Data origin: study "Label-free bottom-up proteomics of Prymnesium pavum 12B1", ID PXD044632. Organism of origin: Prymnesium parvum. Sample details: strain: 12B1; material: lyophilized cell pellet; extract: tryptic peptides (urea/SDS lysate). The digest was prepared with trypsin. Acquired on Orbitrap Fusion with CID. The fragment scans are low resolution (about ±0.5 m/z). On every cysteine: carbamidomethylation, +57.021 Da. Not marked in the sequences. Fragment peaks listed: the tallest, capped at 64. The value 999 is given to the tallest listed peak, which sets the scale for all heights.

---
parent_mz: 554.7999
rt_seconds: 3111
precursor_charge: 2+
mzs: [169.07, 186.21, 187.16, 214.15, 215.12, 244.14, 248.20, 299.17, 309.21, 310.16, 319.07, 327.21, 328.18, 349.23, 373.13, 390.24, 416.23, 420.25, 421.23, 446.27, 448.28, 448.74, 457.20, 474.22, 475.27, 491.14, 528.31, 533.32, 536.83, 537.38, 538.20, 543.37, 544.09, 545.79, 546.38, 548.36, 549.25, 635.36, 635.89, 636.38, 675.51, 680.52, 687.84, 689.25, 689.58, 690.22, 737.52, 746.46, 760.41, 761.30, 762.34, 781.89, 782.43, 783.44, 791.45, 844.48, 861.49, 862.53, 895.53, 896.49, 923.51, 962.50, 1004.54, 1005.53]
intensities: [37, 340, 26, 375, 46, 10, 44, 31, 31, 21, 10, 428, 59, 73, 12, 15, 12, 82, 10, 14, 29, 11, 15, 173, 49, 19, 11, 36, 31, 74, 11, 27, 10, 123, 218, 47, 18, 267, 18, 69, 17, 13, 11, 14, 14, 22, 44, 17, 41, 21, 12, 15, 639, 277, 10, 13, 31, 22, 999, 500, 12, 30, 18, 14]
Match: NVLFSQATTK
Match confidence: 0.99
PTMs: none | Calculated mass: 1107.5924 Da | Backbone bonds with an ion: 8 of 9 | Species: Prymnesium parvum
Assigned peaks:
a2: 186.21
b2: 214.15
y2: 248.20
a3: 299.17
b3-H2O: 309.21
b3: 327.21
y3: 349.23
y4: 420.25
y4+i: 421.23
y8(2+): 448.28
b4: 474.22
b4+i: 475.27
a5: 533.32
b5-H2O: 543.37
p-H2O(2+): 545.79
y5: 548.36
y5+i: 549.25
y6: 635.36
b7: 760.41
b7+i: 761.30
y7: 782.43
y7+i: 783.44
b8: 861.49
b8+i: 862.53
y8: 895.53
y8+i: 896.49
b9: 962.50